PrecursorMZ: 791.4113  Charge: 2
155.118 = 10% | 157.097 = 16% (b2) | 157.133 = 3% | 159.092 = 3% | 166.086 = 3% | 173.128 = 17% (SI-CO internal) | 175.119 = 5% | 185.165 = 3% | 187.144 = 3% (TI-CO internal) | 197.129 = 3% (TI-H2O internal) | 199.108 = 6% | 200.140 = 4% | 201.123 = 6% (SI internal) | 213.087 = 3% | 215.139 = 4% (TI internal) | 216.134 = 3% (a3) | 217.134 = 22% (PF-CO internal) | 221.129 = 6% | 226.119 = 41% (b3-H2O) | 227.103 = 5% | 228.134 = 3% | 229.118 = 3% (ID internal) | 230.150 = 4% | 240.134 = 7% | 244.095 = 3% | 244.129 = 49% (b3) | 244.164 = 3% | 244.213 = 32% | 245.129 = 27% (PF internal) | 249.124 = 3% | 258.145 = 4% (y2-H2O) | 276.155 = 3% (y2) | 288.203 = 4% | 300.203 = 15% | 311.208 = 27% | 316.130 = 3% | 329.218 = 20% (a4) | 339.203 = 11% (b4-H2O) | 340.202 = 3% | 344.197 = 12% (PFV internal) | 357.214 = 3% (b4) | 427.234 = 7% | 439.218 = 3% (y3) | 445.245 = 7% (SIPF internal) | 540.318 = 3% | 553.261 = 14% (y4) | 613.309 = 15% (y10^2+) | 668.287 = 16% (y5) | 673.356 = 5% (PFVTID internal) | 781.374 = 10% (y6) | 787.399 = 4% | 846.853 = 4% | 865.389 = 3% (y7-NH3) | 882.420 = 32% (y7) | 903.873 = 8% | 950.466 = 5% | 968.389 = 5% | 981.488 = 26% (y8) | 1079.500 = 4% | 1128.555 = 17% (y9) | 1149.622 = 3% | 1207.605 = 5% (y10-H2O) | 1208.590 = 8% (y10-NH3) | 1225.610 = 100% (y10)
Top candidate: VGSIPFVTIDNYEK (99%)
Elemental formula: C73H112N16O23; Monoisotopic mass: 1580.8086 Da; Mass error: -0.4 ppm; Cleavages seen: 11 of 13; Organism: Entamoeba histolytica; Precursor neutral mass: 1580.808 Da

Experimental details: The sample was prepared from Entamoeba histolytica HM-1:IMSS. Recorded for this sample: strain: HM-1:IMSS; material: trophozoites; genotype: empty vector (pEhEx-HA mock); treatment: DSP crosslinking; medium: BIS medium; extract: anti-HA co-immunoprecipitation eluate. Digestion enzyme: trypsin. MS used: Orbitrap Fusion Lumos.